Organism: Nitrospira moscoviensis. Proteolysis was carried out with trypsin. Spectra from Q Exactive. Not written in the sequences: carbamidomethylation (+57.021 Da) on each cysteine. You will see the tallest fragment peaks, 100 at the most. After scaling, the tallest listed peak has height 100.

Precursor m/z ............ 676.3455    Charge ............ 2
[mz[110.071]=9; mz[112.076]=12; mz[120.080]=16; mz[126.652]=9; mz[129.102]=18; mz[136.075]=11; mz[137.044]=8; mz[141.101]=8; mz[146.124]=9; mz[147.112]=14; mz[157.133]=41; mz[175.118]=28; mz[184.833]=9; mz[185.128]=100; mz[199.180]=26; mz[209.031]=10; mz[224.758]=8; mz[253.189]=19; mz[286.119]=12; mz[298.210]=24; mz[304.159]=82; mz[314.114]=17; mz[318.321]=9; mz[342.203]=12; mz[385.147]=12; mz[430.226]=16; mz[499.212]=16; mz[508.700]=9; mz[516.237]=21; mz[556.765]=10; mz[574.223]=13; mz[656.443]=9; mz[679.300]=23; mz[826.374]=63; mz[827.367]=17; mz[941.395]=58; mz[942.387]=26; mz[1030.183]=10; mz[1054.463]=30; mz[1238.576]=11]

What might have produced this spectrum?
IAIIDFYPDER
Match probability: 99%

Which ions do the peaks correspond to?
ion	m/z
y1	175.118
y2	304.159
y4	516.237
y5	679.300
y6	826.374
y7	941.395
b2	185.128
b3	298.210
y4-NH3	499.212
a2	157.133
int(IID)	342.203
imm. F	120.080
imm. Y	136.075

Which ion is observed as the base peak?
The peak at m/z 185.128 comes from b2, that is, the first 2 residues (IA), charge 1+.

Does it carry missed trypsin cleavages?
No.